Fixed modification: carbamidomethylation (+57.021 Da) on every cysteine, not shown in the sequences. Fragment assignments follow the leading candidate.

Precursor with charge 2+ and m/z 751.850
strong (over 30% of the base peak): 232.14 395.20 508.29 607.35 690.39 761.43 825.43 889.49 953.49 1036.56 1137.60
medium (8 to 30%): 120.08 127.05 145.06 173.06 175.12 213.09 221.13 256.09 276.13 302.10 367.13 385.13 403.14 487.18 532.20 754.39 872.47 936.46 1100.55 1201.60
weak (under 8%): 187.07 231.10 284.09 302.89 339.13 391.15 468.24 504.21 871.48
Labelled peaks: 175.12 y1 | 232.14 y2 | 395.20 y3 | 508.29 y4 | 607.35 y5 | 754.39 y6 | 825.43 y7 | 953.49 y8 | 1100.55 y9 | 1201.60 y10 | 173.06 b2 | 302.10 b3 | 403.14 b4 | 690.39 y6-64 | 761.43 y7-64 | 889.49 y8-64 | 936.46 y8-17 | 1036.56 y9-64 | 1137.60 y10-64 | 284.09 b3-18 | 385.13 b4-18 | 532.20 b5-18 | 145.06 a2 | 187.07 int(GE) | 213.09 int(ET-18) | 231.10 int(ET) | 276.13 int(FQ) | 120.08 F immonium
Sequences that fit:
1) N[Deamidated]GETFQAM[Oxidation]VLYGR [confident, 99%]
Theoretical neutral mass: 1501.6871 Da; Cleavages seen: 11 of 12; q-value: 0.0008; Precursor neutral mass: 1501.685 Da; Order not fixed by the main ion series: N1-G2

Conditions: The sample is from Rattus norvegicus. Sample conditions: method: nanoLC-MS/MS, data-dependent acquisition, label-free. enzyme=trypsin.